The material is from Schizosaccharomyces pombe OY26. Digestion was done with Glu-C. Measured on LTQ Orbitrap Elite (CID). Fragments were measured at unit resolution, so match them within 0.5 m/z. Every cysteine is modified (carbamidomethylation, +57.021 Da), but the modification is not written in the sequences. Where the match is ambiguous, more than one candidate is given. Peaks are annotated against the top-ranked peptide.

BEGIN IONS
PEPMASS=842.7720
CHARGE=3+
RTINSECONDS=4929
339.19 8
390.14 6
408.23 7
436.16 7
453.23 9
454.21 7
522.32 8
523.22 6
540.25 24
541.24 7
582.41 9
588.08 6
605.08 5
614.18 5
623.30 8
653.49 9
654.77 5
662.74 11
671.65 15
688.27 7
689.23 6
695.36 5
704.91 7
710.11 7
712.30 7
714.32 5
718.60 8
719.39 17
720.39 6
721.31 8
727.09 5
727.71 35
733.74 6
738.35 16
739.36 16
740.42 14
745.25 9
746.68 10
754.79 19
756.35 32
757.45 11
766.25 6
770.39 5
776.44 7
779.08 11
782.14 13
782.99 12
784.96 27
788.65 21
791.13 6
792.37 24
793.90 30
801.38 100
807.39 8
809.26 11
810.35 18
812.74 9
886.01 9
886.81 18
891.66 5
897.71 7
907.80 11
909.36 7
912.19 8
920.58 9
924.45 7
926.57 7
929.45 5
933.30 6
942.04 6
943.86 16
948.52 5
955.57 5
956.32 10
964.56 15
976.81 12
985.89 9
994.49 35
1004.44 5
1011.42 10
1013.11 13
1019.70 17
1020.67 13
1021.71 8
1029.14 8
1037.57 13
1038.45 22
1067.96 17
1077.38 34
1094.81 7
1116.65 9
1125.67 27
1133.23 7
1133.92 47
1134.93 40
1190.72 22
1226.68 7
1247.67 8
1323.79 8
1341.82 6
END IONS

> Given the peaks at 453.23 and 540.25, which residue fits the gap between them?
Here the gap is 87.02, a match for serine (S) with its residue mass of 87.03.

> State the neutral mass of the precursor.
By the relation M = (m/z − 1.00728) × 3, M is 2525.294 Da.

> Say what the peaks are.
948.52: y9
1019.70: y10 +A
1247.67: y12 +LD
801.38: y15++ +PKK
886.01: y17++ +AV
943.86: y18++ +D
994.49: y19++ +T
1037.57: y20++ +S
1094.81: y21++ +N
339.19: b3 +(pyro)-QLN
453.23: b4 +N
540.25: b5 +S
756.35: b7 +TD
926.57: b9 +AV
754.79: b14++
897.71: b17++ +ASK
933.30: b18++ +A
976.81: b19++ +S
1133.92: b22++ +SLN
1116.65: y11-H2O
522.32: b5-H2O
738.35: b7-H2O
810.35: b8-NH3
541.24: b5 13C
757.45: b7 13C
1020.67: y10 13C

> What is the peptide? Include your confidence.
- (pyro)-QLNNSTDAVPKKLDASKASSLNLE - very strong, 99%